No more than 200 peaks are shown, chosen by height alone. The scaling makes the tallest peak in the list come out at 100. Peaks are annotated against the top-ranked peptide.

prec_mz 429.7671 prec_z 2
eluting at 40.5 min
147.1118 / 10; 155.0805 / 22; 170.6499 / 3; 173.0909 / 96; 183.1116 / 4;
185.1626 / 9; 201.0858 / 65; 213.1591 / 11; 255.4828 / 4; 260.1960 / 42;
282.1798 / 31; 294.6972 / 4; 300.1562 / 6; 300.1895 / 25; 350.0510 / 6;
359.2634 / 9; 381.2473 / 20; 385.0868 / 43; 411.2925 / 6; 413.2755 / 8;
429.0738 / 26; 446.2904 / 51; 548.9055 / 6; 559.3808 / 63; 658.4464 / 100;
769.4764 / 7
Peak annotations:
| m/z | ion |
|---|---|
| 147.11 | y1 |
| 260.20 | y2 |
| 359.26 | y3 |
| 446.29 | y4 |
| 559.38 | y5 |
| 658.45 | y6 |
| 201.09 | b2 |
| 300.16 | b3 |
| 769.48 | y7-H2O |
| 173.09 | a2 |
| 185.16 | int VL-CO |
| 213.16 | int VL |
| 282.18 | int VLS-H2O |
| 300.19 | int VLS |
| 413.28 | int LSVL |
Match: AEVLSVLK - almost certain
PTMs: none | Share of listed intensity explained: 79% | Bond coverage: 6 of 7 | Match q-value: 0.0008 | Termini: one end was not made by the enzyme | Residues whose order the peaks leave open: A1-E2

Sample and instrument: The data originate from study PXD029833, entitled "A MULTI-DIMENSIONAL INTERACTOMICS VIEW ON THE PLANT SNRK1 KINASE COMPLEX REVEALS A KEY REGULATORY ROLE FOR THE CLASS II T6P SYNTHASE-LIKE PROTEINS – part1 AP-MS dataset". Organism of origin: Arabidopsis thaliana. Proteolytic enzyme: trypsin.